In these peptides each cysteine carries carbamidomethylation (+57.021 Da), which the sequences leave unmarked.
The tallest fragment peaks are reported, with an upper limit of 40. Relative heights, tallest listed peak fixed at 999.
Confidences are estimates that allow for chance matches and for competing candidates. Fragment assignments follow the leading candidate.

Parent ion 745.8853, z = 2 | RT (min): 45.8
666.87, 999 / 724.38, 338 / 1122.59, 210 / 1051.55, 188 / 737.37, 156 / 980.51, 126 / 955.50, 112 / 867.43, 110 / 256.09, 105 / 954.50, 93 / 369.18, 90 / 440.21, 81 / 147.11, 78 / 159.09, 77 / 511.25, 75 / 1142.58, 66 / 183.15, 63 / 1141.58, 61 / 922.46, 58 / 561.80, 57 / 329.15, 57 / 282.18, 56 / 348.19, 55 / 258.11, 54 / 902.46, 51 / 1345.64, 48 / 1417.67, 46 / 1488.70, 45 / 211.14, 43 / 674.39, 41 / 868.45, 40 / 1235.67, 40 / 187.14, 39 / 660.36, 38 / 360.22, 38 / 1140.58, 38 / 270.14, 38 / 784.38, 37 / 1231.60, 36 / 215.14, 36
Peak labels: y1 = 147.11, y4 = 348.19, y8 = 867.43, y10 = 1051.55, y11 = 1122.59, y11^2+ = 561.80, y12 = 1235.67, y13^2+ = 666.87, b2 = 256.09, b3 = 369.18, b4 = 440.21, b5 = 511.25, b9 = 980.51, parent-NH3^2+ = 737.37, int PL-CO = 183.15, int PL = 211.14, int PLA = 282.18
Proposed peptides:
1. [Carbamyl]-DPLAALAREYGGSK (85%)
2. another sequence or form (15%)
Chemical formula: C64H103N19O22
Monoisotopic mass: 1489.7525 Da
Error: +2.4 ppm
Share of listed intensity explained: 63%
Backbone bonds with an ion: 9 of 13
Observed mass: 1489.756 Da

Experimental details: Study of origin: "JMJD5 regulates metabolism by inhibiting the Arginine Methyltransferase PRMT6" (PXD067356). The study covers Homo sapiens and Mus musculus. Experimental condition: genotype: JMJD5 catalytically dead mutant. Proteolysis: trypsin. Fragmentation by HCD; spectra measured on Orbitrap Fusion Lumos.